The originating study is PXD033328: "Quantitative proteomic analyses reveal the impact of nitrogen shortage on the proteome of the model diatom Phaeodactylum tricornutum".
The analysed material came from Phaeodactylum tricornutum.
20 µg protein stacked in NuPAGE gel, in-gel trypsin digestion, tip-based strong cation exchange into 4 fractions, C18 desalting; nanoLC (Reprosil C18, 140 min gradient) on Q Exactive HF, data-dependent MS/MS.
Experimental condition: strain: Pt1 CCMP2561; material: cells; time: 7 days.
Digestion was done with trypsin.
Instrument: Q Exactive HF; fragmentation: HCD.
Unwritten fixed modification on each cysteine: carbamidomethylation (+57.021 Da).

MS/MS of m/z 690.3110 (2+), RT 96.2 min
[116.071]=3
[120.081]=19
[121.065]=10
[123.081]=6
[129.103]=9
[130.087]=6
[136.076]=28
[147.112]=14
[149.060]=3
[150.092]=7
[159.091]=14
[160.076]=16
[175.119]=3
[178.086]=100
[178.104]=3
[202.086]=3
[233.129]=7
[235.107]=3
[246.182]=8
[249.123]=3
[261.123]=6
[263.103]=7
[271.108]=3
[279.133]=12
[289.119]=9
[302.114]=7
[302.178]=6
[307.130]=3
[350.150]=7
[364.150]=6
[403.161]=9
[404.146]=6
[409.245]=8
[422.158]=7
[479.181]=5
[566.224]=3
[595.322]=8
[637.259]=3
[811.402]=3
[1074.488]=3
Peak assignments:
m/z 178.086: a1
m/z 136.076: Imm-Y
m/z 120.081: Imm-F
m/z 159.091: Imm-W
m/z 147.112: y1
m/z 279.133: a2
m/z 289.119: b2-H2O
m/z 129.103: y1-H2O
m/z 403.161: internal TDW
m/z 595.322: y4
m/z 409.245: y3
m/z 246.182: y2
m/z 302.114: internal DW
m/z 350.150: internal WY
m/z 263.103: internal DF
m/z 422.158: b3
m/z 364.150: internal TDF
m/z 130.087: y1-NH3
m/z 404.146: b3-H2O
m/z 479.181: internal DFTD
m/z 811.402: y6
m/z 235.107: internal DF-CO
m/z 566.224: internal TDWY
m/z 307.130: b2
m/z 249.123: internal FT
Top candidate: [Acetyl]-YTDFTDWYVK, probable, 90%
Modifications: acetylation on the N-terminus; Elemental formula: C67H86N12O20; Calculated monoisotopic mass: 1378.6081 Da; Share of listed intensity explained: 79%; Species: Phaeodactylum tricornutum